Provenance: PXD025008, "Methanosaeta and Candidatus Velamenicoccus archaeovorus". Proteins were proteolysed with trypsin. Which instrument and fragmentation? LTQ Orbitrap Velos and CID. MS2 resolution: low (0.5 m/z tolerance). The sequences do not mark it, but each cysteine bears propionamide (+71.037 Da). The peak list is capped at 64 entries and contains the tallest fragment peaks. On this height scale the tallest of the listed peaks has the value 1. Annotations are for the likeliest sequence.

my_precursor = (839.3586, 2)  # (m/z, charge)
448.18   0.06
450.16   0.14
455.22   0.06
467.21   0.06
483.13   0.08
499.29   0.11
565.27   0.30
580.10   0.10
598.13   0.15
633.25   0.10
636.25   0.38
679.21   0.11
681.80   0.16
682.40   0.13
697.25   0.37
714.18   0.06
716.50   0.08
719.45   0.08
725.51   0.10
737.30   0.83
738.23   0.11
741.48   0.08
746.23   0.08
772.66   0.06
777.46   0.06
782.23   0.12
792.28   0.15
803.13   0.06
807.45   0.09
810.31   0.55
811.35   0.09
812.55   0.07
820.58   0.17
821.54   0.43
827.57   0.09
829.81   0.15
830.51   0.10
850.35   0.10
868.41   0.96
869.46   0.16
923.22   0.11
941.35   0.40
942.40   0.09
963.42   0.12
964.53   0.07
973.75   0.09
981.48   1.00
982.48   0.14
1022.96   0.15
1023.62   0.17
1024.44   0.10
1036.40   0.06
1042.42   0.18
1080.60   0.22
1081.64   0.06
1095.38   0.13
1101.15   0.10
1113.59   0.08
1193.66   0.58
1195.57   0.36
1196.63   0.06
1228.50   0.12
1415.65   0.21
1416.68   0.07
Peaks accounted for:
450.16 → y4
565.27 → y5 +D
636.25 → y6 +A
737.30 → y7 +T
868.41 → y8 +M
981.48 → y9 +L
1080.60 → y10 +V
1195.57 → y11 +D
1415.65 → y13 +GY
483.13 → b4
598.13 → b5 +D
697.25 → b6 +V
810.31 → b7 +L
941.35 → b8 +M
1042.42 → b9 +T
1113.59 → b10 +A
1228.50 → b11 +D
719.45 → y7-H2O
850.35 → y8-H2O
963.42 → y9-H2O
580.10 → b5-H2O
679.21 → b6-H2O
792.28 → b7-H2O
1095.38 → b10-H2O
455.22 → a4
830.51 → p-H2O²⁺
738.23 → y7 13C
811.35 → b7 13C
869.46 → y8 13C
942.40 → b8 13C
982.48 → y9 13C
1081.64 → y10 13C
1196.63 → y11 13C
ID: DM[Oxidation]GYDVLMTADSTSR 99%
Modified residues: oxidation on M2
Molecular formula: C67H108N18O28S2
Precursor mass error: +0.3 ppm
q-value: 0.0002
Measured neutral mass: 1676.703 Da
Residues whose order the peaks leave open: D1-M2, G3-Y4, S12-R15